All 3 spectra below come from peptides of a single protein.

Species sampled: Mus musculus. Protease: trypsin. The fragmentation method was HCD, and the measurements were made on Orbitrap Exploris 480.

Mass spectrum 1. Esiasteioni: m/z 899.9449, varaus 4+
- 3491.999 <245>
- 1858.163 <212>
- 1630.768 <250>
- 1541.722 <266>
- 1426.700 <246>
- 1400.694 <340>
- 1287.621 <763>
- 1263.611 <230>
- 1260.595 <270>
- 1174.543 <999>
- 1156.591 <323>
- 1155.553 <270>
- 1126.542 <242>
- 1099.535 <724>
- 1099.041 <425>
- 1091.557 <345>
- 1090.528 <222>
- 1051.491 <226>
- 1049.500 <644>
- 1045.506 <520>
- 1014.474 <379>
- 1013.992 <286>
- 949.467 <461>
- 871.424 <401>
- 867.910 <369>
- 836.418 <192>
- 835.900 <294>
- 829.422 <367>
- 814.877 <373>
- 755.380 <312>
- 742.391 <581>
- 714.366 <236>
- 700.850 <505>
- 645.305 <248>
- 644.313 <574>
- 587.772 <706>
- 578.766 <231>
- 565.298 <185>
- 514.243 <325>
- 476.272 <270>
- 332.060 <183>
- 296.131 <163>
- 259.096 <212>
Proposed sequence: RLAENSASSEELLVAEVGISDYGDKLNMELSEK - 0.99
Marked peaks: 476.272 [y4+], 514.243 [b10-H2O++], 578.766 [b11-H2O++], 587.772 [b11++], 644.313 [b12++], 700.850 [b13++], 742.391 [b7+], 814.877 [y14++], 829.422 [b8+], 871.424 [y15++], 949.467 [y17++], 1013.992 [y18++], 1045.506 [b10+], 1049.500 [y19++], 1090.528 [y20-NH3++], 1091.557 [y9+], 1099.041 [y20++], 1099.535 [y20++ iso1], 1174.543 [b11+], 1263.611 [y11+], 1287.621 [b12+], 1400.694 [b13+], 1426.700 [y12+], 1541.722 [y13+]

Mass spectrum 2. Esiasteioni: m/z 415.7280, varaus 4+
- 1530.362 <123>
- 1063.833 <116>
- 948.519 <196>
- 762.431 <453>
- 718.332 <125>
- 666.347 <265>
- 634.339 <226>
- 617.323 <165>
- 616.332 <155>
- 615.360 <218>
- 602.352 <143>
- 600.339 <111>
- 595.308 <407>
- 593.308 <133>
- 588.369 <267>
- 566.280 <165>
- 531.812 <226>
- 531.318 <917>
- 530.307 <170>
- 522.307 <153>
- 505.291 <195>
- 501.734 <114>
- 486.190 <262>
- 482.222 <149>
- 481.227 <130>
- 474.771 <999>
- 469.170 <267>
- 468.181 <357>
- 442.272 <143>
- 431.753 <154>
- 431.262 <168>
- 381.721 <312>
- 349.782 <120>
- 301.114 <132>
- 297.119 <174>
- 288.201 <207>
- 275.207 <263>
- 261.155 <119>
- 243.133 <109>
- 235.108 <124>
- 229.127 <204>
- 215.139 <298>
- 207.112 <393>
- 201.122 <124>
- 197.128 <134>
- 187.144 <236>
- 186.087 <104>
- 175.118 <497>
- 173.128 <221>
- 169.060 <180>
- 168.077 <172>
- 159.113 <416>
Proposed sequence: QGQDGLLSVKETEKK - 0.99
Marked peaks: 168.077 [b2-H2O+], 169.060 [b2-NH3+], 173.128 [internal LS-CO], 186.087 [b2+], 201.122 [internal LS], 275.207 [y2+], 297.119 [b3-NH3+], 301.114 [internal GQD], 381.721 [y6++], 431.262 [y7++], 468.181 [b5-H2O+], 469.170 [b5-NH3+], 474.771 [y8++], 486.190 [b5+], 505.291 [y4+], 522.307 [y9-H2O++], 531.318 [y9++], 616.332 [y5-H2O+], 617.323 [y5-NH3+], 634.339 [y5+], 762.431 [y6+], 948.519 [y8+]

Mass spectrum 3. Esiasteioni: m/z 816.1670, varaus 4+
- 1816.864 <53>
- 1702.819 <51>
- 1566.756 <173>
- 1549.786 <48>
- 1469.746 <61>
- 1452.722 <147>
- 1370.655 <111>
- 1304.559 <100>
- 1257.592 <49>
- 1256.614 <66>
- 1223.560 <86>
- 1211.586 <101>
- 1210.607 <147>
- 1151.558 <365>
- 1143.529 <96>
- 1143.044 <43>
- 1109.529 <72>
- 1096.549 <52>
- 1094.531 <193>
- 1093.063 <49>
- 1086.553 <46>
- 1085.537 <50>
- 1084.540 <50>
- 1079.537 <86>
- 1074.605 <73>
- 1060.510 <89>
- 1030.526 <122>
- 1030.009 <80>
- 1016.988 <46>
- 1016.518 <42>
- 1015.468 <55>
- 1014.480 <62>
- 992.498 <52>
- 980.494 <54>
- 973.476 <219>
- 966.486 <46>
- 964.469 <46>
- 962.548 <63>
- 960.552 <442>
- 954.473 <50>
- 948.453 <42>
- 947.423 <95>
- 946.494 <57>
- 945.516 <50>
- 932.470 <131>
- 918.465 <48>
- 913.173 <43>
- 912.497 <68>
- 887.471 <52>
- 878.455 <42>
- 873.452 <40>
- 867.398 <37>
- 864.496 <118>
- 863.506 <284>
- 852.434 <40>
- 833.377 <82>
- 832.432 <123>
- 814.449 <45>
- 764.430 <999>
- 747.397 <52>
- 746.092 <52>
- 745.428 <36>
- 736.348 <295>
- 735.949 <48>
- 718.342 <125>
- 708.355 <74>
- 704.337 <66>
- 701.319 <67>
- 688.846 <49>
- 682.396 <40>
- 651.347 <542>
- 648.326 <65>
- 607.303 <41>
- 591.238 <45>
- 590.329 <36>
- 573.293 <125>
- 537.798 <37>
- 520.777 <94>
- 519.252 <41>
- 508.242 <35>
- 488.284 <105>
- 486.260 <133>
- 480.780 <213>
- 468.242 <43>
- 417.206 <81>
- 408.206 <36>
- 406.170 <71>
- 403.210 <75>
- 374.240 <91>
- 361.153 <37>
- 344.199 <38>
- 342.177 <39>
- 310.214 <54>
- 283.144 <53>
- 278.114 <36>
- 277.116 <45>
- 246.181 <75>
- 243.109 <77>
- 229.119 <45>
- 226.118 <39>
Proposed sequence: LDKESYPVFYLFRDGDLENPVLYNGAVK - 0.99
Marked peaks: 229.119 [b2+], 243.109 [internal NGA], 246.181 [y2+], 278.114 [internal YN], 310.214 [internal PVL], 342.177 [internal NGAV], 344.199 [internal PVF], 374.240 [y4+], 406.170 [internal YNGA], 408.206 [b7-H2O++], 417.206 [b7++], 468.242 [b4-H2O+], 480.780 [y9++], 486.260 [b4+], 488.284 [y5+], 508.242 [internal KESY], 537.798 [y10++], 573.293 [b5+], 651.347 [y6+], 708.355 [a6+], 718.342 [b6-H2O+], 736.348 [b6+], 747.397 [y7-NH3+], 764.430 [y7+], 863.506 [y8+], 878.455 [b14-H2O++], 932.470 [b8+], 960.552 [y9+], 964.469 [b16-H2O++], 973.476 [b16++], 1030.009 [b17++], 1074.605 [y10+], 1079.537 [b9+], 1085.537 [b18-H2O++], 1094.531 [b18++], 1143.044 [b19-NH3++], 1151.558 [b19++], 1549.786 [b27-NH3++]

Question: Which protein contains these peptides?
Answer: Endoplasmic reticulum resident protein 29 (Erp29, P57759).

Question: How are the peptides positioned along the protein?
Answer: RLAENSASSEELLVAEVGISDYGDKLNMELSEK (77-109), LDKESYPVFYLFRDGDLENPVLYNGAVK (112-139), QGQDGLLSVKETEKK (185-199).

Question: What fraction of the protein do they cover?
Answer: Of the 262 residues in the protein, the peptides cover 76, or 29%.